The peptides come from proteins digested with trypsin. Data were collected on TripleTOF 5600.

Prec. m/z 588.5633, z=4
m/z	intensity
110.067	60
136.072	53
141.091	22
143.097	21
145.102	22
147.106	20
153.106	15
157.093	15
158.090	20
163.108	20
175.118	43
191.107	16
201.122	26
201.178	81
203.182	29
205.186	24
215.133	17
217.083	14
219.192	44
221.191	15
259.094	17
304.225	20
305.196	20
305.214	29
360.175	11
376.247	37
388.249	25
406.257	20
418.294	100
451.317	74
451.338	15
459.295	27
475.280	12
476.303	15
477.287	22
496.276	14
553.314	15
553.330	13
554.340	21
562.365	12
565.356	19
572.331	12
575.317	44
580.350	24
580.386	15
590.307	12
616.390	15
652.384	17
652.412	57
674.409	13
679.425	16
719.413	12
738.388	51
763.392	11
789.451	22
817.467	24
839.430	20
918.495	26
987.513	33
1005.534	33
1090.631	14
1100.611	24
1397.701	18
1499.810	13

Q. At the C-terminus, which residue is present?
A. Lysine [K].

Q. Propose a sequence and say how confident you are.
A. [iTRAQ8plex]-TFVHESIYDEFVEK[iTRAQ8plex]
Certainty: 99%

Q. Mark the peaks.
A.
406.257,b1
451.317,y1
553.330,b2
580.350,y2
679.425,y3
789.451,b4
918.495,b5
987.513,b6-H2O
1005.534,b6
1100.611,b7-H2O

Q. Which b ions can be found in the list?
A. b1, b2, b4, b5 and b6.

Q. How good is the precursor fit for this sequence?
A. The theoretical m/z is 588.5649, which gives an error of -2.8 ppm.

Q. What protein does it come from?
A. aldehyde dehydrogenase (NAD(+)) (Ahy_A05g022516, A0A445D0R5), residues 341 to 354.

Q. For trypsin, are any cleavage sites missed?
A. The peptide contains none.